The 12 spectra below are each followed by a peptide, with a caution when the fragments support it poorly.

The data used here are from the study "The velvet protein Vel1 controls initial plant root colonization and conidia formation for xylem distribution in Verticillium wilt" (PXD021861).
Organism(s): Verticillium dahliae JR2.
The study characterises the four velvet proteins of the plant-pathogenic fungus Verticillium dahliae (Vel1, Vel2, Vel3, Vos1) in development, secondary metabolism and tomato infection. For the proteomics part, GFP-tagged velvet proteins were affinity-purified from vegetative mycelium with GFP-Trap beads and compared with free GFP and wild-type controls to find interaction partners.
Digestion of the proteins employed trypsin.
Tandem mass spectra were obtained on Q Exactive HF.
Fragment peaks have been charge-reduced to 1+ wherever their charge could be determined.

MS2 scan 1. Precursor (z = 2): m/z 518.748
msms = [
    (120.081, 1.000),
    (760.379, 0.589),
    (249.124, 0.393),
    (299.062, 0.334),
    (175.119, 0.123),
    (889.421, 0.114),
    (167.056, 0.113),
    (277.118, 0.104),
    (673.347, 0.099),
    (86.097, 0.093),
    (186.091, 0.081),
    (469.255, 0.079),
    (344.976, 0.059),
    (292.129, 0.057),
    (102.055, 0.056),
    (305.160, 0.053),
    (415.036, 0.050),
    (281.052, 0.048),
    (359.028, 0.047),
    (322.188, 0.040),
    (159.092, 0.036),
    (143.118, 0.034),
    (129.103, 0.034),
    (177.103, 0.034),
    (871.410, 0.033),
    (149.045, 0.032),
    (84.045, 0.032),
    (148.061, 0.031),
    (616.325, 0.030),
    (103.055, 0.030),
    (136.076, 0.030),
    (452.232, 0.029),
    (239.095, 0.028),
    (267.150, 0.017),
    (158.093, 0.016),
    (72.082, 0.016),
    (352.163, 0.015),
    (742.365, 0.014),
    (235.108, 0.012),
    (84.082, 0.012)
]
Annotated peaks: 175.119 (y1 +R), 322.188 (y2 +F), 469.255 (y3 +F), 616.325 (y4 +F), 673.347 (y5 +G), 760.379 (y6 +S), 889.421 (y7 +E), 277.118 (b2 +FE), 158.093 (y1-NH3), 305.160 (y2-NH3), 452.232 (y3-NH3), 742.365 (y6-H2O), 871.410 (y7-H2O), 249.124 (a2), 292.129 (int SGF), 352.163 (int GFF), 84.045 (immonium E-H2O), 102.055 (immonium E), 120.081 (immonium F)
First choice: FESGFFFR (0.99)

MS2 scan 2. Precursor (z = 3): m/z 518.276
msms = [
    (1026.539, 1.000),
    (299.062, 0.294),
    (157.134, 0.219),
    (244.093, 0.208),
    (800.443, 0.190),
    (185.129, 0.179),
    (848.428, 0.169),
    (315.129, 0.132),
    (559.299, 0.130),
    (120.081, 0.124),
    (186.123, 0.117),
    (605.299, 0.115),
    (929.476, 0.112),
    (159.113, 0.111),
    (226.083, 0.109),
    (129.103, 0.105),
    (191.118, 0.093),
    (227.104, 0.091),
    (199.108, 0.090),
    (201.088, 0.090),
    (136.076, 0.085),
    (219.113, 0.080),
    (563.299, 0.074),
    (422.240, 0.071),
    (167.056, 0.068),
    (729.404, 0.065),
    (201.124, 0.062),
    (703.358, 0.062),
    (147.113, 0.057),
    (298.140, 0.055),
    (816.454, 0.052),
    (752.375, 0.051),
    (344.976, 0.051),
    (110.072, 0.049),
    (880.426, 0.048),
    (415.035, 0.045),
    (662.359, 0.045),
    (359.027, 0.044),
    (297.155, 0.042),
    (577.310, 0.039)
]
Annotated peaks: 147.113 (y1 +K), 422.240 (y3 +FQ), 559.299 (y4 +H), 729.404 (y6 +GI), 800.443 (y7 +A), 929.476 (y8 +E), 1026.539 (y9 +P), 185.129 (b2 +LA), 129.103 (y1-H2O), 157.134 (a2), 199.108 (int PE-CO), 201.088 (int AE), 226.083 (int EN-H2O), 227.104 (int PE), 244.093 (int EN), 298.140 (int PEA), 315.129 (int AEN), 110.072 (immonium H), 120.081 (immonium F)
First choice: LAENVPEAGIHFQK (0.99)

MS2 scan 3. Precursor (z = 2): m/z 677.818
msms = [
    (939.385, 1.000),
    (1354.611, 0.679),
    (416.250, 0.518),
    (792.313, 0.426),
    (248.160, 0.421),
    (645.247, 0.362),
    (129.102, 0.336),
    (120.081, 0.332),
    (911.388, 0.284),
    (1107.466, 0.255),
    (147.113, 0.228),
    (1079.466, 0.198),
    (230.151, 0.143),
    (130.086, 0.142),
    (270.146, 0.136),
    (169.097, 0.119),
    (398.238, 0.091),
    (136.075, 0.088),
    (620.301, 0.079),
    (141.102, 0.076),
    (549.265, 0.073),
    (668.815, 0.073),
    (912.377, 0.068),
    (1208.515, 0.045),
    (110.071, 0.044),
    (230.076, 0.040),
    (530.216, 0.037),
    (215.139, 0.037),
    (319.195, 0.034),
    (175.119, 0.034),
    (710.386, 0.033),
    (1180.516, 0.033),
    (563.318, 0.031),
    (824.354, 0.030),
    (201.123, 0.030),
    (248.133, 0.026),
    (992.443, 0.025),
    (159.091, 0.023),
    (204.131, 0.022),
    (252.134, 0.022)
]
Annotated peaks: 147.113 (y1 +K), 248.160 (y2 +T), 319.195 (y3 +A), 416.250 (y4 +P), 563.318 (y5 +F), 710.386 (y6 +F), 620.301 (y10 2+), 530.216 (b4), 645.247 (b5 +D), 792.313 (b6 +F), 939.385 (b7 +F), 1107.466 (b9 +PA), 1208.515 (b10 +T), 129.102 (y1-H2O), 130.086 (y1-NH3), 230.151 (y2-H2O), 398.238 (y4-H2O), 911.388 (a7), 668.815 (parent-H2O 2+), 141.102 (int PA-CO), 169.097 (int PA), 252.134 (int PAT-H2O), 270.146 (int PAT), 120.081 (immonium F)
First choice: DREEDFFPATK (0.99)

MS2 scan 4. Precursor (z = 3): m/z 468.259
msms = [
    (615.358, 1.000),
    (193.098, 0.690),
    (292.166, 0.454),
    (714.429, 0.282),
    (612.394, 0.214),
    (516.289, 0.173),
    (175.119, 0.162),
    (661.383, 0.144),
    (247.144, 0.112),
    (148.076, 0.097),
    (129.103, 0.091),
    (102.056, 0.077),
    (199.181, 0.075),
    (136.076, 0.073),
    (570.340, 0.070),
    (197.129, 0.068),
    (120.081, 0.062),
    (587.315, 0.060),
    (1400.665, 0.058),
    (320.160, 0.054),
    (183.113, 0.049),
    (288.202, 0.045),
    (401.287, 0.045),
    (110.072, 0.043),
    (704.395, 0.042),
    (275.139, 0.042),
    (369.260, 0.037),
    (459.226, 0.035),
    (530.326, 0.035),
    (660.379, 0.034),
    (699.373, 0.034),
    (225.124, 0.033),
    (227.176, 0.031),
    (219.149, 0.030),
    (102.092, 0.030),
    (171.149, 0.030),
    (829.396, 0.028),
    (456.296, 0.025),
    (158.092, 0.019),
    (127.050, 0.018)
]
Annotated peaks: 175.119 (y1 +R), 288.202 (y2 +L), 401.287 (y3 +I), 530.326 (y4 +E), 704.395 (y6 +SS), 369.260 (b3 +RIV), 456.296 (b4 +S), 570.340 (b5 +N), 699.373 (b6 +E), 158.092 (y1-NH3), 102.056 (immonium E)
First choice: RIVSNESSEILR (0.90)

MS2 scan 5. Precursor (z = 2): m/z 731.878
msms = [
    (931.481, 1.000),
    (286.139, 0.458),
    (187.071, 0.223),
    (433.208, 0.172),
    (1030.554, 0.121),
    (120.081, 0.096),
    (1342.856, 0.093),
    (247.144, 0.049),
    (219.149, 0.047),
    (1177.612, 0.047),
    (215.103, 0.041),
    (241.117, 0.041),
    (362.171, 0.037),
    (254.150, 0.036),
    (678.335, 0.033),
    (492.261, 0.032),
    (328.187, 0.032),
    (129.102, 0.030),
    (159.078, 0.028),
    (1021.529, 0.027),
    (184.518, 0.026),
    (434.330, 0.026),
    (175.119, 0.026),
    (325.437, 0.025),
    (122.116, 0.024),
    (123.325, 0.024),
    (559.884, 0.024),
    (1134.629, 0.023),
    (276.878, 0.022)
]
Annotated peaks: 175.119 (y1 +R), 492.261 (y4 +GPY), 678.335 (y5 +W), 931.481 (y8 +PGV), 1030.554 (y9 +V), 1177.612 (y10 +F), 187.071 (b2 +DA), 286.139 (b3 +V), 433.208 (b4 +F), 159.078 (a2), 219.149 (int VF-CO), 247.144 (int VF), 254.150 (int VPG), 120.081 (immonium F)
First choice: DAVFVPGVWGPYR (0.99)

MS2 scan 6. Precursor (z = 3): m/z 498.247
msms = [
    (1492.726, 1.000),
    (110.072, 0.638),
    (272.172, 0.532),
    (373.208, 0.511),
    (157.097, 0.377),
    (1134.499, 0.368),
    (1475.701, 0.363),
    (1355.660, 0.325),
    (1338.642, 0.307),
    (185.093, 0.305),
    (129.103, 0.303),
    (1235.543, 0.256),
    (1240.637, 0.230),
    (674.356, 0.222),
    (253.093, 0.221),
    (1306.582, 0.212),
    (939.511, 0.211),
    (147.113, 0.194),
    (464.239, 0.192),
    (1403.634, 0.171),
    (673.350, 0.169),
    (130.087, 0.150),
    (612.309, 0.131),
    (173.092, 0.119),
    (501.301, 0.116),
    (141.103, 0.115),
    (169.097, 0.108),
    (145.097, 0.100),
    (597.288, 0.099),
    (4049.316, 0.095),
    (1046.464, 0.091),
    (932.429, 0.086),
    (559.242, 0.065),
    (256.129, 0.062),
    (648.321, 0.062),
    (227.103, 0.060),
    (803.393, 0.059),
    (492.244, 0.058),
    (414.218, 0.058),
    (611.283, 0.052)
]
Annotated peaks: 272.172 (y2 +PR), 939.511 (y7), 1240.637 (y10 +SVD), 414.218 (y10 3+), 1355.660 (y11 +D), 253.093 (b2 +HD), 611.283 (b10 2+), 612.309 (y10-NH3 2+), 1338.642 (y11-NH3), 492.244 (parent-H2O 3+), 1492.726 (parent), 110.072 (immonium H)
First choice: HDSVDRPEREPR (0.90)

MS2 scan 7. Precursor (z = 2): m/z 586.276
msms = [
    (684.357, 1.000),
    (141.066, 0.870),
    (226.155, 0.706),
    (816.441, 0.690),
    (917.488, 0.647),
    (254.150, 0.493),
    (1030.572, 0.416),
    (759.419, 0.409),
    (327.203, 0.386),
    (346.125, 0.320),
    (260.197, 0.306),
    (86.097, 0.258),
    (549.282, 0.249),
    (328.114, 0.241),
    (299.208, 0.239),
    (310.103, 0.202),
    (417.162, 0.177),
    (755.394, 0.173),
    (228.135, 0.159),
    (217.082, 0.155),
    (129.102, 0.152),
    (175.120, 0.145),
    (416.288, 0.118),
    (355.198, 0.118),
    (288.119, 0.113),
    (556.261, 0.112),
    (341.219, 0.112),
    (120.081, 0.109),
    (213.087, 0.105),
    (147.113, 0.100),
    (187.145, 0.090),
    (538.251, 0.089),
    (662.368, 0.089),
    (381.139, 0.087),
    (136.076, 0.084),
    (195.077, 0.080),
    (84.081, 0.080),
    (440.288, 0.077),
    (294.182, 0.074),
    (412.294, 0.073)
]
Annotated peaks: 147.113 (y1 +K), 684.357 (y6), 755.394 (y7 +A), 346.125 (b3 +(ac)-STD), 417.162 (b4 +A), 129.102 (y1-H2O), 213.087 (b2-H2O), 328.114 (b3-H2O), 288.119 (int TDA), 294.182 (int PPV), 538.251 (int PPVED), 84.081 (immonium K-NH3)
First choice: (ac)-STDAAPPVEDK (0.90)

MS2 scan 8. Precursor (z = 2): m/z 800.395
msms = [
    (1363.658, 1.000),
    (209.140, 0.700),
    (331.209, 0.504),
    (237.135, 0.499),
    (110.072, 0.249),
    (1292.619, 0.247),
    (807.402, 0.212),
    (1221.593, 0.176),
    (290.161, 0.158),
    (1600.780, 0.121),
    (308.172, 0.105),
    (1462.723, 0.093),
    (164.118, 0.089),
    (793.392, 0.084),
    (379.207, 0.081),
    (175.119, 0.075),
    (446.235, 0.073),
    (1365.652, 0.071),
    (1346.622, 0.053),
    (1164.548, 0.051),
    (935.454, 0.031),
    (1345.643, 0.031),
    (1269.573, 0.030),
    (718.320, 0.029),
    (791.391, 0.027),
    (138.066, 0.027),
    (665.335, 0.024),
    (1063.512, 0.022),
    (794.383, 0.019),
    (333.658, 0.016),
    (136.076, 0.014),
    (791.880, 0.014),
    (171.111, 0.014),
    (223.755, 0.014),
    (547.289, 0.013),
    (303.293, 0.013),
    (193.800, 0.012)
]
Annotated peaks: 175.119 (y1 +R), 1292.619 (y10), 1363.658 (y11 +A), 1462.723 (y12 +V), 237.135 (b2 +HV), 308.172 (b3 +A), 1345.643 (y11-H2O), 1346.622 (y11-NH3), 290.161 (b3-H2O), 209.140 (a2), 791.391 (parent-H2O 2+), 791.880 (parent-NH3 2+), 110.072 (immonium H), 136.076 (immonium Y)
First choice: HVADVSSWHRSYR (0.90)

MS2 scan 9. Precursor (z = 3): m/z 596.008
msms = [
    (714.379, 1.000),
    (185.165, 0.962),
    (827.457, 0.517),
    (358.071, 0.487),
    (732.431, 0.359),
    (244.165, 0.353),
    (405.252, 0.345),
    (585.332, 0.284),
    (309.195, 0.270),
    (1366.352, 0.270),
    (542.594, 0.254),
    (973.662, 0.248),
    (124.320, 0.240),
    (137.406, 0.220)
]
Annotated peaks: 244.165 (y2 +PK), 585.332 (y5 +INN), 714.379 (y6 +E), 827.457 (y7 +L), 732.431 (b7), 185.165 (a2)
First choice: VIDPPPIVQLEINNPK (0.90)

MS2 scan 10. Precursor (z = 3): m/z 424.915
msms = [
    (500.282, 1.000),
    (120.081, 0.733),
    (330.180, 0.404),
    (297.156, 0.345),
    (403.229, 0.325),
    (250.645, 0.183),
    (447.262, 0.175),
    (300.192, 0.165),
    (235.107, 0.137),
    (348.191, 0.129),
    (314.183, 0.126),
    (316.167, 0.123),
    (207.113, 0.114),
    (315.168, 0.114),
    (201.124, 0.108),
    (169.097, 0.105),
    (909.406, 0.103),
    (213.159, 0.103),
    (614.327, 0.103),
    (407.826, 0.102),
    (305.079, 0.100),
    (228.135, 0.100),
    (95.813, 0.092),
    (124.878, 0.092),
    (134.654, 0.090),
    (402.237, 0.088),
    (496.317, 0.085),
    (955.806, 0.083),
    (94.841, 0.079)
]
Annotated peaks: 403.229 (y4), 500.282 (y5 +P), 250.645 (y5 2+), 614.327 (y6 +N), 235.107 (b2 +FS), 348.191 (b3 +I), 447.262 (b4 +V), 314.183 (y3-H2O), 315.168 (y3-NH3), 330.180 (b3-H2O), 207.113 (a2), 169.097 (int PA), 201.124 (int SI), 213.159 (int IV), 228.135 (int LN), 297.156 (int PAQ), 300.192 (int SIV), 120.081 (immonium F)
First choice: FSIVVLNPAQGK (0.99)

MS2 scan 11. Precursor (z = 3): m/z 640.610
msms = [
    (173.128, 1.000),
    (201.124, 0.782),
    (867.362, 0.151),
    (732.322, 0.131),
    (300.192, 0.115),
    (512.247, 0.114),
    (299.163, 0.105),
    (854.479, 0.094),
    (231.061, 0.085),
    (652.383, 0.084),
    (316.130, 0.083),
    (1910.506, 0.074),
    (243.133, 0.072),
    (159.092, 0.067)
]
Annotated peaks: 201.124 (b2 +SL), 173.128 (a2)
First choice: SLQYHDC(cam)YDGFKC(cam)AR (0.60)

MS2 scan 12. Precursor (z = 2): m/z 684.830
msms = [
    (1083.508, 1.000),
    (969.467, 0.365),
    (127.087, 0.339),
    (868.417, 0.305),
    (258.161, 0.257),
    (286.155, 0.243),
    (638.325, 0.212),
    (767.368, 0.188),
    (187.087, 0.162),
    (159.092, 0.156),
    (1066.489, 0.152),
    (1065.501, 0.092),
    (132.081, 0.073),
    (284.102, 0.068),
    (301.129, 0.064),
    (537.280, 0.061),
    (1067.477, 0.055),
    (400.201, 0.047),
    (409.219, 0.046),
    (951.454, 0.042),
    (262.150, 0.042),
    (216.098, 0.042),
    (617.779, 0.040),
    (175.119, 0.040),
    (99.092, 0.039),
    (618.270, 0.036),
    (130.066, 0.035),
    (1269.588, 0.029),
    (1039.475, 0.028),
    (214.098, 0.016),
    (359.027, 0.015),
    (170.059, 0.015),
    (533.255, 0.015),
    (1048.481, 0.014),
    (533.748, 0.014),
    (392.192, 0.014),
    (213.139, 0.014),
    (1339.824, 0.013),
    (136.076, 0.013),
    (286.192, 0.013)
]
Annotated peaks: 175.119 (y1 +R), 262.150 (y2 +S), 409.219 (y3 +F), 537.280 (y4 +Q), 638.325 (y5 +T), 767.368 (y6 +E), 868.417 (y7 +T), 969.467 (y8 +T), 1083.508 (y9 +N), 1269.588 (y10 +W), 286.155 (b2 +VW), 400.201 (b3 +N), 392.192 (y3-NH3), 951.454 (y8-H2O), 1065.501 (y9-H2O), 1066.489 (y9-NH3), 533.255 (y9-H2O 2+), 533.748 (y9-NH3 2+), 258.161 (a2), 216.098 (int NT), 301.129 (int WN), 159.092 (immonium W)
First choice: VWNTTETQFSR (0.99)